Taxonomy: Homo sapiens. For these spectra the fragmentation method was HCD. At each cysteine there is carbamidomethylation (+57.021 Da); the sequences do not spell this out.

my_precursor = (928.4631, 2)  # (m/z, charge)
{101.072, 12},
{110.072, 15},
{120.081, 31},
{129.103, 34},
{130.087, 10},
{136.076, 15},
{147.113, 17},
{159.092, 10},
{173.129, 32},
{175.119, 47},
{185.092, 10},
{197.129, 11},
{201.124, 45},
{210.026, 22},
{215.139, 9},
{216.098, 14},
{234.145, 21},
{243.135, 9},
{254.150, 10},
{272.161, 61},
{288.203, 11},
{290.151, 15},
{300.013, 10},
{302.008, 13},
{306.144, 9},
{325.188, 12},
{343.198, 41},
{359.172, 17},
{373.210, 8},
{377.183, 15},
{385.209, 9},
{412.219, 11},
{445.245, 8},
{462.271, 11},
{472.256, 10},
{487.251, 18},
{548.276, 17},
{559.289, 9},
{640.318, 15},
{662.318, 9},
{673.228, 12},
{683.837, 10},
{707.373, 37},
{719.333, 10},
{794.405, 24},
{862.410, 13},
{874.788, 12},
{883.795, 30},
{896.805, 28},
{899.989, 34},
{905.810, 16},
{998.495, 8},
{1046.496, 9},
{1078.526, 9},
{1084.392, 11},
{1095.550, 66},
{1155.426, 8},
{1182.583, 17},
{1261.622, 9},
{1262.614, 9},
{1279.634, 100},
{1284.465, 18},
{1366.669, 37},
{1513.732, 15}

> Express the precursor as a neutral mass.
In daltons, 1854.912, from (m/z − 1.00728) × 2.

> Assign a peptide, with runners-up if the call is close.
SIAAFSPSPGFSPYNVSK
Assignment confidence: confident, 99%
Other candidates: none close

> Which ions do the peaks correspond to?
{"y1": 147.113, "y2": 234.145, "y6": 707.373, "y7": 794.405, "y9": 998.495, "y10": 1095.550, "y10^2": 548.276, "y11": 1182.583, "y12": 1279.634, "y12^2": 640.318, "y13": 1366.669, "y13^2": 683.837, "y14": 1513.732, "b2": 201.124, "b3": 272.161, "b4": 343.198, "y1-H2O": 129.103, "y1-NH3": 130.087, "y10-NH3": 1078.526, "y12-H2O": 1261.622, "y12-NH3": 1262.614, "b3-H2O": 254.150, "b4-H2O": 325.188, "b5-H2O": 472.256, "b6-H2O": 559.289, "a2": 173.129, "int SP": 185.092, "int AAF": 290.151, "int AFS": 306.144, "int YNV": 377.183, "imm F": 120.081, "imm Y": 136.076}